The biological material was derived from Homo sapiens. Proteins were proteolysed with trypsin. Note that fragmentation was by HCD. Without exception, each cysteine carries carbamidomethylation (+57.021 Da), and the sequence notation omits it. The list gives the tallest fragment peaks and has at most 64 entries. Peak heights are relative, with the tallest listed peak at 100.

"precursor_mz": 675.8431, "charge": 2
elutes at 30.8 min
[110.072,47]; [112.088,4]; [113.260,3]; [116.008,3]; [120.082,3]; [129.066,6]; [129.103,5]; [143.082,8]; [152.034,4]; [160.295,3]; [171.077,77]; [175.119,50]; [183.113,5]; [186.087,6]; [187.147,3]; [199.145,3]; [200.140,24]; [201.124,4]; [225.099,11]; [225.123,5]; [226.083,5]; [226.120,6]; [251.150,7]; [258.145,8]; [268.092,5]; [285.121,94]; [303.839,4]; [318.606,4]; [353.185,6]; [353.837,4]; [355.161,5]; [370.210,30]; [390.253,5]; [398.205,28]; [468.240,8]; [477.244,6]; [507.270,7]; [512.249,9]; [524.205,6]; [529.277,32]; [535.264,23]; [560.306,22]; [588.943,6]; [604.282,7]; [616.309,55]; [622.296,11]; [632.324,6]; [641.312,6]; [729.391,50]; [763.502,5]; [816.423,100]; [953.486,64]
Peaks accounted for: 175.119 is y1 +R, 529.277 is y4 +PQE, 616.309 is y5 +S, 729.391 is y6 +L, 816.423 is y7 +S, 953.486 is y8 +H, 477.244 is y8²⁺, 171.077 is b1 +[+42.0106]-Q, 285.121 is b2 +N, 398.205 is b3 +I, 535.264 is b4 +H, 622.296 is b5 +S, 512.249 is y4-NH3, 468.240 is y8-H2O²⁺, 268.092 is b2-NH3, 604.282 is b5-H2O, 143.082 is a1, 370.210 is a3, 507.270 is a4, 183.113 is int(SL-H2O), 201.124 is int(SL), 225.099 is int(HS), 226.120 is int(PQ), 251.150 is int(IH), 355.161 is int(PQE), 110.072 is immonium H, 112.088 is immonium R-NH3
Potential peptides: {"[+42.0106]-QNIHSLSPQER": "secure, 99%"}
Mods: acetylation on the N-terminus | Molecular formula: C56H91N19O20 | Theoretical neutral mass: 1349.6688 Da | Error: +2.1 ppm | Cleavages seen: 8 of 10 | From protein: L-dopachrome tautomerase (DCT, P40126) | Taxon: Homo sapiens | Measured neutral mass: 1349.672 Da